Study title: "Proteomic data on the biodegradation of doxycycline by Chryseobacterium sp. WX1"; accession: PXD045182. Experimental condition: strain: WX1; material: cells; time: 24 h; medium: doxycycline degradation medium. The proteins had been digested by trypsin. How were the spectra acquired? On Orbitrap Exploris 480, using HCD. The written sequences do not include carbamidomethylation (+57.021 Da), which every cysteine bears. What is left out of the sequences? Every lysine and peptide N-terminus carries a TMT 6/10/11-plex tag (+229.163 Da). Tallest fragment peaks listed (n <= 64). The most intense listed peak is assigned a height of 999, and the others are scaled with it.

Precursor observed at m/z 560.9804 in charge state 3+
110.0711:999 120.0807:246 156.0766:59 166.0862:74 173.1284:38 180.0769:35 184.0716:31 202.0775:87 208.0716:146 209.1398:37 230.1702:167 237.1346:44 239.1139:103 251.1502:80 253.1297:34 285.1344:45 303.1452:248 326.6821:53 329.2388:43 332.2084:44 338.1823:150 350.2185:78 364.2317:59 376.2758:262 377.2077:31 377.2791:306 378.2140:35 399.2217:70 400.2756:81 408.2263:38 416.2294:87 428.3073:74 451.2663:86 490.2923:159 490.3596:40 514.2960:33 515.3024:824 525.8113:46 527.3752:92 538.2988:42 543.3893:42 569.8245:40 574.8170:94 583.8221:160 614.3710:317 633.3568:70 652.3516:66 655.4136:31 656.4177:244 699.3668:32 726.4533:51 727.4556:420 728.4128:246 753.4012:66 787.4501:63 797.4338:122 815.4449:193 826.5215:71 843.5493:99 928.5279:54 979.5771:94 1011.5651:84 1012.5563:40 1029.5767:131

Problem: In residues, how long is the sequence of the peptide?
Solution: The peptide has 13 residues.

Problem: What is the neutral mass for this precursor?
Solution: 1679.919 Da, found by subtracting 1.00728 from the m/z and multiplying the difference by 3.

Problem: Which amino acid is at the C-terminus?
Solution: Phenylalanine, i.e. F.

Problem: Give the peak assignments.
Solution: {"166.09": "y1", "303.15": "y2", "416.23": "y3", "652.35": "y5", "326.68": "y5++", "753.40": "y6", "377.21": "y6++", "400.28": "b2", "515.30": "b3", "614.37": "b4", "728.41": "b5", "815.44": "b6", "928.53": "b7", "1029.58": "b8", "583.82": "b9++", "633.36": "b10++", "285.13": "y2-H2O", "797.43": "b6-H2O", "1011.57": "b8-H2O", "1012.56": "b8-NH3", "574.82": "b9-H2O++", "787.45": "a6", "209.14": "internal HV-CO", "237.13": "internal HV", "239.11": "internal TH", "251.15": "internal IH", "338.18": "internal THV", "350.22": "internal HVI", "451.27": "internal LTHV", "110.07": "H immonium", "120.08": "F immonium", "230.17": "intact tag"}

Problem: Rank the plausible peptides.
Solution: {"GLDVNSLTHVIHF": "99%"}